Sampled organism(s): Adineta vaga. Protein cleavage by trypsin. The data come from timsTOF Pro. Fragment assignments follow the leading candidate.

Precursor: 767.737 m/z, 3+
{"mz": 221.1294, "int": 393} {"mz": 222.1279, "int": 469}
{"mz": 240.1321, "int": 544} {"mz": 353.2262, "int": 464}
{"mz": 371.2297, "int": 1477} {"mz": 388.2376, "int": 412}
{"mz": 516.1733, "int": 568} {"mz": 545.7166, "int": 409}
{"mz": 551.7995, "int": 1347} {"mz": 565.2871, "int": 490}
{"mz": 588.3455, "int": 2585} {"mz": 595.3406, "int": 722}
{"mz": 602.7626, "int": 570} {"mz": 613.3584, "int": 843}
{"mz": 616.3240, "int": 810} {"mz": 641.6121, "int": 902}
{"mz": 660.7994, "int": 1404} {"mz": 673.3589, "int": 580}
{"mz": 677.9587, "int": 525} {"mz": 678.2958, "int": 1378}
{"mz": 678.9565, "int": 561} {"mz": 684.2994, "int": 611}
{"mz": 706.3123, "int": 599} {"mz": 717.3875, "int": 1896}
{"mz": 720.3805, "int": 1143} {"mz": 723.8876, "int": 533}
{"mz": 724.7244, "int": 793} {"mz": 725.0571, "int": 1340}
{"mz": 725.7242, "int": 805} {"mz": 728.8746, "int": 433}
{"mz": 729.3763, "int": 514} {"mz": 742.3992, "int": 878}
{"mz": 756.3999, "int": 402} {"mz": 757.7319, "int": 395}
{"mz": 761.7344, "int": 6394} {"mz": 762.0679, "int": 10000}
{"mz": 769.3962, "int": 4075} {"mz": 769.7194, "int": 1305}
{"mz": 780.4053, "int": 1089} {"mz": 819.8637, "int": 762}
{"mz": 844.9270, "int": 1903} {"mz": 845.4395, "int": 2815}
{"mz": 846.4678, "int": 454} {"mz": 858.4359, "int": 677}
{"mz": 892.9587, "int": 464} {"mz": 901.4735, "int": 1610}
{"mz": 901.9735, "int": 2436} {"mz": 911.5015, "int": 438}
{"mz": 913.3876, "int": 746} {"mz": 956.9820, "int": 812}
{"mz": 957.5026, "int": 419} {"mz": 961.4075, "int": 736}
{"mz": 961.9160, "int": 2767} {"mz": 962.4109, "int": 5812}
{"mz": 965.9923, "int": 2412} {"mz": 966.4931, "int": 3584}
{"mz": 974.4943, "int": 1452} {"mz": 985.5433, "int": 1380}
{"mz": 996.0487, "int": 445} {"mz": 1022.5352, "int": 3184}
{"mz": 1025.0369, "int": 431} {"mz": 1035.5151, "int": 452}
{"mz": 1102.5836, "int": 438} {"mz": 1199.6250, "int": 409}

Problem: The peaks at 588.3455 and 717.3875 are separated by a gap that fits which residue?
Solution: A residue mass of 129.0426, that of glutamate (E), matches the observed gap of 129.0420.

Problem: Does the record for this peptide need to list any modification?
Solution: The answer is no.

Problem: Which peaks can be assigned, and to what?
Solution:
b(2)-H2O 240.1321
b(3) 371.2297
y(3) 388.2376
y(9)++ 551.7995
y(5) 588.3455
b(5)-H2O 595.3406
b(5) 613.3584
y(10)++ 616.3240
y(6) 717.3875
b(12)-NH3++ 720.3805
y(18)+++ 724.7244
y(18)+++ M+1 725.0571
b(12)++ 728.8746
b(12)++ M+1 729.3763
b(6) 742.3992
precursor-H2O+++ 761.7344
precursor-NH3+++ 762.0679
y(13)++ 780.4053
y(14)++ 844.9270
y(7) 845.4395
y(15)-NH3++ 892.9587
y(15)++ 901.4735
y(15)++ M+1 901.9735
y(16)-H2O++ 956.9820
b(8) 957.5026
y(16)++ 965.9923
y(16)++ M+1 966.4931
y(8) 974.4943
y(17)++ 1022.5352
y(9) 1102.5836
b(10) 1199.6250

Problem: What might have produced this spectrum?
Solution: EKIELENTLEKEQESLVNR (very strong, 99%)